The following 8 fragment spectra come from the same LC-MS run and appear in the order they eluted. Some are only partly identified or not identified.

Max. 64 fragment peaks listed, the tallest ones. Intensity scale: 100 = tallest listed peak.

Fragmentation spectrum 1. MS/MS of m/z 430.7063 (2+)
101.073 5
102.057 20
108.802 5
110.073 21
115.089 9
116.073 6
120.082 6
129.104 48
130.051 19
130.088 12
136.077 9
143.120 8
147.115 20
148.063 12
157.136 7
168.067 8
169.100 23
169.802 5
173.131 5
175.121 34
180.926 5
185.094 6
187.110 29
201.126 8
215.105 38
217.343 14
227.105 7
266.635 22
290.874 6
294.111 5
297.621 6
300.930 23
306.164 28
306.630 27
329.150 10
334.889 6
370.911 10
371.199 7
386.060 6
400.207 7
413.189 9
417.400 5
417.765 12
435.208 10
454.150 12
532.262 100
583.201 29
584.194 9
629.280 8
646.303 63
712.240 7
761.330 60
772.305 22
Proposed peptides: {"VDNPEMR": "99%"}
Mods: none; Elemental formula: C34H57N11O13S; Precursor mass error: +14.2 ppm; Share of listed intensity explained: 48%; Bonds covered: 6 of 6; Precursor neutral mass: 859.398 Da
Peaks accounted for: 102.06 = E immonium | 175.12 = y1 | 187.11 = a2 | 215.11 = b2 | 227.11 = internal PE | 266.64 = y4²⁺ | 306.16 = y2 | 329.15 = b3 | 435.21 = y3 | 532.26 = y4 | 629.28 = y5-NH3 | 646.30 = y5 | 761.33 = y6

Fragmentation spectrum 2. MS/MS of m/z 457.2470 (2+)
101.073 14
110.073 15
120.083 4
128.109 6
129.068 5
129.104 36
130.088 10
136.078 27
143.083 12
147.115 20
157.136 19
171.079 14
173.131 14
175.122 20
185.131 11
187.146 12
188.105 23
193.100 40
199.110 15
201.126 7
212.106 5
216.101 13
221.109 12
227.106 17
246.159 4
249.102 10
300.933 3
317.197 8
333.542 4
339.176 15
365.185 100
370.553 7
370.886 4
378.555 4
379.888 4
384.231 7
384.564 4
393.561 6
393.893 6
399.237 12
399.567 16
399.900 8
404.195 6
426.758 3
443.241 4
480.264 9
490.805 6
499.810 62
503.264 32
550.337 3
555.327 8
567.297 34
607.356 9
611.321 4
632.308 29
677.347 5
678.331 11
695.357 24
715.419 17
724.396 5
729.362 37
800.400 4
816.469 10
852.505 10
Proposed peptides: {"IAPEVNDR": "99%"}
Mods: none; Elemental formula: C38H64N12O14; Precursor mass error: +14.2 ppm; Share of listed intensity explained: 28%; Bonds covered: 6 of 7; Precursor neutral mass: 912.479 Da
Peaks accounted for: 157.14 = a2 | 175.12 = y1 | 185.13 = b2 | 365.19 = y6²⁺ | 404.20 = y3 | 503.26 = y4 | 632.31 = y5 | 729.36 = y6 | 800.40 = y7

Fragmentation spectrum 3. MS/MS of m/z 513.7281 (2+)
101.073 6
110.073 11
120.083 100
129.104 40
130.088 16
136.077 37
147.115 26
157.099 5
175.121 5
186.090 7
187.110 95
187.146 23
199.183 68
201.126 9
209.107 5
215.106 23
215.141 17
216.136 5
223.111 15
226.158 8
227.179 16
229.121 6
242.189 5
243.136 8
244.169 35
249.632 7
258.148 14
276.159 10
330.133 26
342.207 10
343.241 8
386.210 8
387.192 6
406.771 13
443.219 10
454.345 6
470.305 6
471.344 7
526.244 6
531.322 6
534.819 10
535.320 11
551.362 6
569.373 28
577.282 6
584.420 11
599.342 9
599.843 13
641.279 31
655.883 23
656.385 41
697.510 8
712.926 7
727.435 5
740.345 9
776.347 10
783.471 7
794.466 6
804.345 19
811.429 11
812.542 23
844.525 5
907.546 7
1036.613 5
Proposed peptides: {"HAM[Oxidation]GIDYFG": "99%"}
Mods: oxidation on M3; Elemental formula: C46H63N11O14S; Precursor mass error: +13.6 ppm; Share of listed intensity explained: 23%; Bonds covered: 3 of 8; Precursor neutral mass: 1025.442 Da
Peaks accounted for: 110.07 = H immonium | 120.08 = F immonium | 136.08 = Y immonium | 209.11 = b2 | 223.11 = y2 | 577.28 = b6-CH4SO | 641.28 = b6 | 740.35 = b7-CH4SO | 776.35 = a7 | 804.35 = b7
Likely co-fragmented peptide: DVDLIKVPK (2+), giving 147.12 = y1 | 215.11 = b2 | 244.17 = y2 | 330.13 = b3 | 343.24 = y3 | 443.22 = b4 | 584.42 = y5 | 697.51 = y6 | 783.47 = b7

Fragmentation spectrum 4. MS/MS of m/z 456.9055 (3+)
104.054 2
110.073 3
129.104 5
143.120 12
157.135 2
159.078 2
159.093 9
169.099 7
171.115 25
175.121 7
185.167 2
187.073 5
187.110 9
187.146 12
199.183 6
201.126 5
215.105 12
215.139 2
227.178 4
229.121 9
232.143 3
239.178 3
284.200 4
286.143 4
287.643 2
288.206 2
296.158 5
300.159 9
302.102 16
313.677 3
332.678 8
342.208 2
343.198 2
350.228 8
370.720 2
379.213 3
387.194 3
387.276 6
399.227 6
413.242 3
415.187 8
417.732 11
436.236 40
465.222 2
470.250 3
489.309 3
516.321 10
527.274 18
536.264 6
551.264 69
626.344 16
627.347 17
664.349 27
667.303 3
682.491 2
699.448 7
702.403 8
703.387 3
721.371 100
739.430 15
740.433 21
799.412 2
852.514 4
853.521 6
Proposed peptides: {"AQHQAMWEVLR": "90%"}
Mods: none; Elemental formula: C60H93N19O16S; Precursor mass error: +13.0 ppm; Share of listed intensity explained: 9%; Bonds covered: 7 of 10; Precursor neutral mass: 1367.695 Da
Peaks accounted for: 104.05 = M immonium | 110.07 = H immonium | 159.09 = W immonium | 175.12 = y1 | 288.21 = y2 | 387.28 = y3 | 465.22 = b4 | 516.32 = y4 | 536.26 = b5 | 667.30 = b6 | 702.40 = y5
Likely co-fragmented peptide: VDADLIIVGAHSR (3+), giving 215.11 = b2 | 286.14 = b3 | 470.25 = y4 | 527.27 = y5 | 626.34 = y6 | 739.43 = y7 | 852.51 = y8

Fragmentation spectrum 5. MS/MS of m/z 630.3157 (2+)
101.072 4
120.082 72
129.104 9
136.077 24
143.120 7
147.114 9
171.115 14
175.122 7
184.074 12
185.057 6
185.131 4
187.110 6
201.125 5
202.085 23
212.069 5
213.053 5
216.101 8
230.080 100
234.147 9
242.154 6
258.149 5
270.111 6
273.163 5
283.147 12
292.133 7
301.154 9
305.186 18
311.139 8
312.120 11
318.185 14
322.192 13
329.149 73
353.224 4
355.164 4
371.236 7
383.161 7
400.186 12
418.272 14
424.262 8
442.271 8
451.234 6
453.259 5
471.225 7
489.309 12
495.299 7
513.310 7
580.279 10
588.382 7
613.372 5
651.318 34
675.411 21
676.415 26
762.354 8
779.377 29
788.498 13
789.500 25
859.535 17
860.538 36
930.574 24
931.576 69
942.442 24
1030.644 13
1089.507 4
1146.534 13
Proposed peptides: {"LGFYQAEEFR": "99%"}
Mods: none; Elemental formula: C59H82N14O17; Precursor mass error: +14.8 ppm; Share of listed intensity explained: 28%; Bonds covered: 9 of 9; Precursor neutral mass: 1258.617 Da
Peaks accounted for: 101.07 = Q immonium | 120.08 = F immonium | 136.08 = Y immonium | 143.12 = a2 | 171.12 = b2 | 175.12 = y1 | 318.19 = b3 | 322.19 = y2 | 451.23 = y3 | 580.28 = y4 | 651.32 = y5 | 762.35 = y6-NH3 | 779.38 = y6 | 942.44 = y7 | 1089.51 = y8 | 1146.53 = y9
Likely co-fragmented peptide: NDVAALSVAIASK (2+), giving 147.11 = y1 | 230.08 = b2 | 234.15 = y2 | 305.19 = y3 | 329.15 = b3 | 400.19 = b4 | 418.27 = y4 | 471.23 = b5 | 489.31 = y5 | 588.38 = y6 | 675.41 = y7 | 788.50 = y8 | 859.54 = y9 | 930.57 = y10

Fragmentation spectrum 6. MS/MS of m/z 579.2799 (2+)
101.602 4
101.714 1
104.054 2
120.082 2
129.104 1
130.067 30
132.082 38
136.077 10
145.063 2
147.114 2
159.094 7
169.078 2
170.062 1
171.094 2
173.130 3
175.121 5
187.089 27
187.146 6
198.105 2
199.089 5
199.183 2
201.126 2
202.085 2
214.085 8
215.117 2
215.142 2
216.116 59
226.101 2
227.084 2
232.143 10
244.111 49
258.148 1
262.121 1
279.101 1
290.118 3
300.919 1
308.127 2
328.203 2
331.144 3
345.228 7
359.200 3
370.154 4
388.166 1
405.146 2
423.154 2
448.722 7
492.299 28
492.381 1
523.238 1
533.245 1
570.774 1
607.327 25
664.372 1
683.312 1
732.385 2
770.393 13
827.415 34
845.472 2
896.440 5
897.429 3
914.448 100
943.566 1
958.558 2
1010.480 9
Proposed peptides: {"GWSGYDFLGR": "99%"}
Mods: none; Elemental formula: C54H72N14O15; Precursor mass error: +13.0 ppm; Share of listed intensity explained: 69%; Bonds covered: 8 of 9; Precursor neutral mass: 1156.545 Da
Peaks accounted for: 120.08 = F immonium | 136.08 = Y immonium | 145.06 = internal SG | 159.09 = W immonium | 175.12 = y1 | 215.12 = y2-NH3 | 216.12 = a2 | 226.10 = b2-H2O | 232.14 = y2 | 244.11 = b2 | 279.10 = internal YD | 290.12 = internal SGY-H2O | 308.13 = internal SGY | 328.20 = y3-NH3 | 331.14 = b3 | 345.23 = y3 | 370.15 = b4-H2O | 388.17 = b4 | 423.15 = internal SGYD | 448.72 = y8-H2O²⁺ | 492.30 = y4 | 607.33 = y5 | 770.39 = y6 | 827.42 = y7 | 896.44 = y8-H2O | 897.43 = y8-NH3 | 914.45 = y8

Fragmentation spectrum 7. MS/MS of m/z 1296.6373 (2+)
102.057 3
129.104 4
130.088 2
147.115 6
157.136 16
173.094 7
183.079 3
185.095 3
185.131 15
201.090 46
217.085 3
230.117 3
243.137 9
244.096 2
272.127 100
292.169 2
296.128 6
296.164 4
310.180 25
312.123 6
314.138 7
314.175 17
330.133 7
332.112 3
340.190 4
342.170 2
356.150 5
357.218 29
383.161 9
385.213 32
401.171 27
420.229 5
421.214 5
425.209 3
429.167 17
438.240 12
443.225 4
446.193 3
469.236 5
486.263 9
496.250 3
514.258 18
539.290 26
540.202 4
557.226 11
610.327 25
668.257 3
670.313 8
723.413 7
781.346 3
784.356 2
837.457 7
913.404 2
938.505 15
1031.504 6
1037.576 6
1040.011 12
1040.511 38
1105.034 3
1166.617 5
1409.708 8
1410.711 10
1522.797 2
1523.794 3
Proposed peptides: {"AEAIEPSEDQINEEVTNLATQYK": "99%"}
Mods: none; Elemental formula: C110H174N28O44; Precursor mass error: +13.9 ppm; Share of listed intensity explained: 82%; Bonds covered: 16 of 22; Precursor neutral mass: 2591.260 Da
Peaks accounted for: 102.06 = E immonium | 129.10 = y1-H2O | 130.09 = y1-NH3 | 147.12 = y1 | 157.14 = internal AI-CO | 173.09 = a2 | 183.08 = b2-H2O | 185.10 = internal PS | 185.13 = internal AI | 201.09 = b2 | 217.09 = internal SE | 230.12 = internal TQ | 243.14 = internal IE | 244.10 = internal DQ | 272.13 = b3 | 292.17 = y2-H2O | 296.13 = internal EPS-H2O | 296.16 = internal EAI-H2O | 310.18 = y2 | 314.14 = internal EPS | 314.18 = internal EAI | 332.11 = internal SED | 340.19 = internal IEP | 357.22 = a4 | 385.21 = b4 | 420.23 = y3-H2O | 421.21 = y3-NH3 | 429.17 = internal PSED | 438.24 = y3 | 486.26 = a5 | 496.25 = b5-H2O | 514.26 = b5 | 539.29 = y4 | 557.23 = internal PSEDQ | 610.33 = y5 | 670.31 = internal PSEDQI | 723.41 = y6 | 837.46 = y7 | 938.51 = y8 | 1031.50 = y18-NH3²⁺ | 1037.58 = y9 | 1040.01 = y18²⁺ | 1166.62 = y10 | 1409.71 = y12 | 1410.71 = y12 M+1 | 1522.80 = y13 | 1523.79 = y13 M+1

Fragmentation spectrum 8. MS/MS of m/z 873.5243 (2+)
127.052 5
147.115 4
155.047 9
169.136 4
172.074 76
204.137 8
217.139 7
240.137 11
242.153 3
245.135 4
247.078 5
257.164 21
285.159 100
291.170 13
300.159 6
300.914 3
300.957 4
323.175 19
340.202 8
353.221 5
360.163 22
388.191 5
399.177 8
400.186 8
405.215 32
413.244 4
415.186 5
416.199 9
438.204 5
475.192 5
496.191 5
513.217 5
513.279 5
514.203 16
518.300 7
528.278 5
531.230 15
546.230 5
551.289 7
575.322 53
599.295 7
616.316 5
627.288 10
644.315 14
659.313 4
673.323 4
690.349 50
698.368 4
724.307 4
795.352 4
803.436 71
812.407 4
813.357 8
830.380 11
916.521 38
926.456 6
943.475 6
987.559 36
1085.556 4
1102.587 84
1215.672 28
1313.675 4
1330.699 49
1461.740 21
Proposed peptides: {"IAGLM[Oxidation]ASAIISDTLLLK": "60%", "other": "40%"}
Precursor neutral mass: 1745.034 Da
Peaks accounted for: 147.12 = y1 | 242.15 = b3

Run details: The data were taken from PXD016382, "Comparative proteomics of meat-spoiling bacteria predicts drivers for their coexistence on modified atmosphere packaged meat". Sample details: material: bacterial cells; medium: meat simulation medium; time: exponential growth phase. Digestion protease: trypsin. Acquired on Q Exactive HF-X with HCD.